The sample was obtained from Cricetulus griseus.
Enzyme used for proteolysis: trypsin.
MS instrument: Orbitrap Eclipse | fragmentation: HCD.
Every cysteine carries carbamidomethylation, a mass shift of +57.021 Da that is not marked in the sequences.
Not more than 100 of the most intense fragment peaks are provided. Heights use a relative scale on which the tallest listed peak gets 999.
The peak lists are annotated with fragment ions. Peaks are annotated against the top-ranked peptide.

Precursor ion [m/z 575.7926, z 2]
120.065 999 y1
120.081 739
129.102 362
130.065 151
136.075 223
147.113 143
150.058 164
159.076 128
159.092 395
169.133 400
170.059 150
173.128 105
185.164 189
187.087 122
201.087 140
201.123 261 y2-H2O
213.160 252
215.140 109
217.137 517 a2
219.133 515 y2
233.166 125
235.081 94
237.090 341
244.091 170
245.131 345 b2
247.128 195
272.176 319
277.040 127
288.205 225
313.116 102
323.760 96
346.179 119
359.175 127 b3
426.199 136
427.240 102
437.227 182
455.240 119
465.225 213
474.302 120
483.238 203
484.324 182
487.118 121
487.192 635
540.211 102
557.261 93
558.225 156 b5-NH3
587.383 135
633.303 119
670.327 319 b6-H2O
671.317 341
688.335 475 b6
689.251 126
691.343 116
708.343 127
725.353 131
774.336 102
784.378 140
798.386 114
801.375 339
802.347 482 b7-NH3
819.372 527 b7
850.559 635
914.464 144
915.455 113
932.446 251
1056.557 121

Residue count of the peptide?
It contains 10 residues.

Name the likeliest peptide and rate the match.
1) LMNESLMLVT (high)

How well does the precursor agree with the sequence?
Since the calculated m/z is 575.7960, the error works out to -5.8 ppm.

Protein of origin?
Fumarate hydratase, mitochondrial (Fh, G3H6M5), residues 445 to 454; it is shared, with other genes numbering 1.